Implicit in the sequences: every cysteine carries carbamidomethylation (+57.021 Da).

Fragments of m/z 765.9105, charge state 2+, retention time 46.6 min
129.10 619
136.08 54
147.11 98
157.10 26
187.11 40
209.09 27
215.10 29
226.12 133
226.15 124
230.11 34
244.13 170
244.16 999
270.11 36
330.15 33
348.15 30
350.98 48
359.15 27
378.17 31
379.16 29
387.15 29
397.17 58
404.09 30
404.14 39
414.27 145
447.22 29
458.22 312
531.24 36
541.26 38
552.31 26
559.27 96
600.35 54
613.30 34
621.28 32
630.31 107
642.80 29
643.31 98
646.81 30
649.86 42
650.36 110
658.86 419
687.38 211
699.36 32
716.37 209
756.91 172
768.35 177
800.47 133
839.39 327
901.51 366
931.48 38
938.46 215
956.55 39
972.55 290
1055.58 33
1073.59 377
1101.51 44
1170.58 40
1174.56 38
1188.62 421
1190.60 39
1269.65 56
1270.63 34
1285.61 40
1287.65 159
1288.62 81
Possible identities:
  VDKDTATLSWGLPK, probability 99%
Precursor error: -1.6 ppm
Intensity explained: 75%
Bond coverage: 13 of 13
Protein: Neural cell adhesion molecule L1-like protein (CHL1, O00533)
Organism: Homo sapiens
Precursor neutral mass: 1529.806 Da
Residues whose order the peaks leave open: none
Peak annotations: y1-H2O = 129.10, y1 = 147.11, a2 = 187.11, b2 = 215.10, y2-H2O = 226.15, internal-DK = 244.13, y2 = 244.16, internal-DKD = 359.15, y4 = 414.27, b4 = 458.22, b5-H2O = 541.26, b5 = 559.27, y5 = 600.35, b6 = 630.31, y12-H2O²⁺ = 649.86, y12-NH3²⁺ = 650.36, y12²⁺ = 658.86, y6 = 687.38, y13²⁺ = 716.37, parent-H2O²⁺ = 756.91, y7 = 800.47, y8 = 901.51, b9 = 931.48, y9 = 972.55, y10-H2O = 1055.58, y10 = 1073.59, b11 = 1174.56, y11 = 1188.62, b12-H2O = 1269.65, b12-NH3 = 1270.63, b12 = 1287.65

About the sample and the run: This sample is of Homo sapiens origin. The proteins had been digested by trypsin. Fragmentation by HCD.